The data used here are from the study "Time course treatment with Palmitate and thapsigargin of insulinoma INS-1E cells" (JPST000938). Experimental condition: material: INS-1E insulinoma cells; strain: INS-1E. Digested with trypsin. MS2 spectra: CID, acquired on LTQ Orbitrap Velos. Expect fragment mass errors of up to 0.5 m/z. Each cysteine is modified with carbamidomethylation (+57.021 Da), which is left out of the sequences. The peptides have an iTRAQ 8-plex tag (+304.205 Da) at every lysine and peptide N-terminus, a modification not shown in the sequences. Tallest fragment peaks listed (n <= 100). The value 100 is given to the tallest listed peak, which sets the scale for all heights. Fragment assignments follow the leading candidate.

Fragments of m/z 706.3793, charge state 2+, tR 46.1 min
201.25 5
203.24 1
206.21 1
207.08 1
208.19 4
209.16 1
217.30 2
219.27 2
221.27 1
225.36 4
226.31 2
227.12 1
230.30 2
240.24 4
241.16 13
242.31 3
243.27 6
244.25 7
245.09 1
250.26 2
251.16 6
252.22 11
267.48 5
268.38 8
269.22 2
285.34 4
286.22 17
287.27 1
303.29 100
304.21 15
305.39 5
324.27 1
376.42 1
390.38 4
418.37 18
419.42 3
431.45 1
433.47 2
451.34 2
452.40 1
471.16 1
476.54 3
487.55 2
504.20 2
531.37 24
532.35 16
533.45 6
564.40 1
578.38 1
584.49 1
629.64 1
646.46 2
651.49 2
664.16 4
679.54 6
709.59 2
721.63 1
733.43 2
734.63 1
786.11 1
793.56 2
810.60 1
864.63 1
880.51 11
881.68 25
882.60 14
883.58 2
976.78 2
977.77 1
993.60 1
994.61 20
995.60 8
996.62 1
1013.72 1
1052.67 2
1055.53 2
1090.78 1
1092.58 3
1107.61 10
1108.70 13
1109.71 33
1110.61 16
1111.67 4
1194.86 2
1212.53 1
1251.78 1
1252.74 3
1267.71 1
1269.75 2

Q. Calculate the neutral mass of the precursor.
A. Using (m/z − 1.00728) × 2, the mass is 1410.744 Da.

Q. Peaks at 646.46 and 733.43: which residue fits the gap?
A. The observed gap, 86.97, agrees with the residue mass of serine (S), 87.03.

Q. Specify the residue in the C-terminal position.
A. Arginine, written R.

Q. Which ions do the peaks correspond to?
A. 285.34 -> y(2)-H2O | 286.22 -> y(2)-NH3 | 303.29 -> y(2) | 390.38 -> a(1) | 418.37 -> b(1) or y(3) | 531.37 -> y(4) | 646.46 -> y(5) | 679.54 -> b(3) | 733.43 -> y(6) | 734.63 -> y(6) isotope | 880.51 -> y(7) | 881.68 -> b(5) | 882.60 -> b(5) isotope | 976.78 -> b(6)-H2O | 977.77 -> b(6)-H2O isotope | 994.61 -> b(6) or y(8) | 1092.58 -> b(7)-NH3 | 1109.71 -> b(7) | 1110.61 -> b(7) isotope

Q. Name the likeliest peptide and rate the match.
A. INFSDLDQR (high, 99%)

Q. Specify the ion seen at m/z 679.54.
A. At m/z 679.54 the ion is b(3), which denotes the first 3 residues (INF), charge 1+.

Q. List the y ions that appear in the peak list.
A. y2, y4, y5, y6 and y7.

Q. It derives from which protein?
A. Pericentriolar material 1 (Pcm1, A0A8I5ZUW5, Rattus norvegicus), residues 107 to 115.

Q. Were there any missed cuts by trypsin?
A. None.